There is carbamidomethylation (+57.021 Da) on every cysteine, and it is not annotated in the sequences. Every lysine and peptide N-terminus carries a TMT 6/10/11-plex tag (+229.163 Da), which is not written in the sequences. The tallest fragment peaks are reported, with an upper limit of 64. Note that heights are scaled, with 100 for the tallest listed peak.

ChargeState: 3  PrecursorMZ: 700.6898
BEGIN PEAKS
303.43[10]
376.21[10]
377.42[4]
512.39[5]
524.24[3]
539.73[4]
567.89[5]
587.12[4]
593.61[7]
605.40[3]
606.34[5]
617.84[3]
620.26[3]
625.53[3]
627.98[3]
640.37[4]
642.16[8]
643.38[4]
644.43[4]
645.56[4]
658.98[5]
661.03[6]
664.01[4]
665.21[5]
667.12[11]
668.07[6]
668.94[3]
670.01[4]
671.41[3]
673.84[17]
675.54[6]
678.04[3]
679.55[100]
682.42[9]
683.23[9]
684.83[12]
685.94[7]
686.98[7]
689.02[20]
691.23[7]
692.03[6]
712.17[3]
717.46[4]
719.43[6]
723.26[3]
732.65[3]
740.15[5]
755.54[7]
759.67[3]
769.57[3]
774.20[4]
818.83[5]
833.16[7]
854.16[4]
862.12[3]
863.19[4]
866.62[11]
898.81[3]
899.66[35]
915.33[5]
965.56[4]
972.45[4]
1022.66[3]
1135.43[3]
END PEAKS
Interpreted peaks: 303.43 y(2), 606.34 b(3), 617.84 y(10)++, 673.84 b(9)++, 682.42 y(11)-H2O++, 683.23 y(11)-NH3++, 719.43 b(4), 755.54 y(6), 866.62 b(5), 899.66 b(13)++, 965.56 b(6), 1022.66 b(7)
Candidates:
1. YNVLFVGYCLSHDQR | 99%
PTMs: only the fixed ones
Intensity explained: 25%
Bonds covered: 7 of 14
Measured neutral mass: 2099.048 Da

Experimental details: The material is from Homo sapiens. Paired high grade serous ovarian cancer cell lines taken from three patients before and after acquiring platinum resistance were treated with carboplatin (8 and 24 hours) or vehicle, in biological triplicate, and profiled by multiomics to find pathways linked to resistance. These runs are the acetylome of the cell lines, multiplexed as six TMT-10plex groups, each with a pooled bridge channel. Proteolytic enzyme: trypsin. MS/MS on Orbitrap Fusion, fragmentation by CID. Expect fragment mass errors of up to 0.5 m/z.